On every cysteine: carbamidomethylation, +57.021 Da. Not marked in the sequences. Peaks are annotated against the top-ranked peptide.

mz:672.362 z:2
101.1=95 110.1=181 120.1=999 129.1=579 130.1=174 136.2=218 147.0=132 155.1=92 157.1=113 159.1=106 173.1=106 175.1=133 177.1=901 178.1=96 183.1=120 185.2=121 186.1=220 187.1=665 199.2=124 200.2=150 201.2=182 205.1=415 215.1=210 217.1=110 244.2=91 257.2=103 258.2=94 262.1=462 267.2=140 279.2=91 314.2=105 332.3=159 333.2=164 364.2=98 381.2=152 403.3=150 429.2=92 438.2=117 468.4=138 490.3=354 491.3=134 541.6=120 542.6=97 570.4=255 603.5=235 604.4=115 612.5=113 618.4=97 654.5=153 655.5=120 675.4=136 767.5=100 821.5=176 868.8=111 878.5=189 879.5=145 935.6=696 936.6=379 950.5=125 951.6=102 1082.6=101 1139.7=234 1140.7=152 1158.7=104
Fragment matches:
- imm F, 120.1
- y1-H2O, 129.1
- y1, 147.0
- a2, 177.1
- b2-H2O, 187.1
- b2, 205.1
- b3-H2O, 244.2
- y2-H2O, 257.2
- b3, 262.1
- y3, 332.3
- a4, 381.2
- y4, 403.3
- a5, 438.2
- y10++, 468.4
- y5, 490.3
- y5 iso1, 491.3
- y12++, 570.4
- y6, 603.5
- y6 iso1, 604.4
- y8, 821.5
- y9, 878.5
- y10, 935.6
- y10 iso1, 936.6
- y11, 1082.6
- y12, 1139.7
- y12 iso1, 1140.7
Peptide call: GFGFGGFAISAGKK
Posterior probability: 99%
PTMs: none | Calculated mass: 1342.7034 Da | Intensity explained: 62% | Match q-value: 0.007 | Observed mass: 1342.709 Da

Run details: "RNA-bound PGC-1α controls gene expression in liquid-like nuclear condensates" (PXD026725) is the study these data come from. The sample analysed here came from Mus musculus. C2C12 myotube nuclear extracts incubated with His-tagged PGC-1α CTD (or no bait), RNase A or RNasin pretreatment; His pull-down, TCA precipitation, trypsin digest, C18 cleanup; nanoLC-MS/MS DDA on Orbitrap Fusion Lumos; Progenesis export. The proteins underwent trypsin digestion. MS2 resolution: low (0.5 m/z tolerance).